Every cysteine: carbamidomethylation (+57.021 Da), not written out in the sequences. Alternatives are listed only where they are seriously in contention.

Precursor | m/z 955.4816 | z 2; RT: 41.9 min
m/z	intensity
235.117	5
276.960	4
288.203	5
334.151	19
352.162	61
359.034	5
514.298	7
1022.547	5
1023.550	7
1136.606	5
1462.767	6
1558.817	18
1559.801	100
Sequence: DVHPYYIATQAHPELR
Conf.: 0.90
Formula: C87H128N24O25 | Monoisotopic mass: 1908.9482 Da | Error: +0.2 ppm | Bonds covered: 4 of 15 | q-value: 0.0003
Assignments:
y2: 288.203
y4: 514.298
y9: 1022.547
b3: 352.162
b3-H2O: 334.151
int HP: 235.117

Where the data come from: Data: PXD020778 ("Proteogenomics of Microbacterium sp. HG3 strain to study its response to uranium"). The sample material stems from Microbacterium sp. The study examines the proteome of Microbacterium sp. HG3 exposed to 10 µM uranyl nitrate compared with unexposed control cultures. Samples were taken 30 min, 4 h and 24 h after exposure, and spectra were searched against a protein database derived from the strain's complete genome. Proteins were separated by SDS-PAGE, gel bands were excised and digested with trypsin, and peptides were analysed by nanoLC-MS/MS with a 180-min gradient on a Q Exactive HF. Conditions of this sample: strain: HG3. Proteins were cut into peptides with trypsin. Spectra were acquired on Q Exactive HF.